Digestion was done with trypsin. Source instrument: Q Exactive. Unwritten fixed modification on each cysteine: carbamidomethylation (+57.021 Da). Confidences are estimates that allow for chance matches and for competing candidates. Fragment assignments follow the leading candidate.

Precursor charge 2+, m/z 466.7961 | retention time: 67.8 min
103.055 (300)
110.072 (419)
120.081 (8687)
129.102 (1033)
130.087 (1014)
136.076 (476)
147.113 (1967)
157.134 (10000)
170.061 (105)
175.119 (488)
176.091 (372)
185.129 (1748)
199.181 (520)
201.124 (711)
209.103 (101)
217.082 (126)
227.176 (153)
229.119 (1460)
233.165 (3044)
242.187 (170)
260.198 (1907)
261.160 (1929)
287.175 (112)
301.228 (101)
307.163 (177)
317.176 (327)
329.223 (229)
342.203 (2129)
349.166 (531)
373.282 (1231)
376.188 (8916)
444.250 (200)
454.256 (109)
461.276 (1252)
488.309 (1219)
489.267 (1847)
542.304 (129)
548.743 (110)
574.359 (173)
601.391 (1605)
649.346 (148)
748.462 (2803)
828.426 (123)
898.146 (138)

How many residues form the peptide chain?
8 residues in total.

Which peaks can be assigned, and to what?
y1 +K at 147.113, y2 +I at 260.198, y3 +L at 373.282, y4 +D at 488.309, y5 +L at 601.391, y6 +F at 748.462, b2 +AL at 185.129, y1-H2O at 129.102, y1-NH3 at 130.087, y2-H2O at 242.187, b5-H2O at 542.304, a2 at 157.134, int LI-CO at 199.181, int LD-CO at 201.124, int LI at 227.176, int LD at 229.119, int LF-CO at 233.165, int LF at 261.160, int LDL at 342.203, int FLD at 376.188, immonium F at 120.081

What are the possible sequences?
ALFLDLIK, high

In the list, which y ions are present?
y1, y2, y3, y4, y5 and y6.

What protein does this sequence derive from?
Holliday junction branch migration complex subunit RuvA (ruvA, A0A0B7GU66, Treponema phagedenis), residues 70 to 77.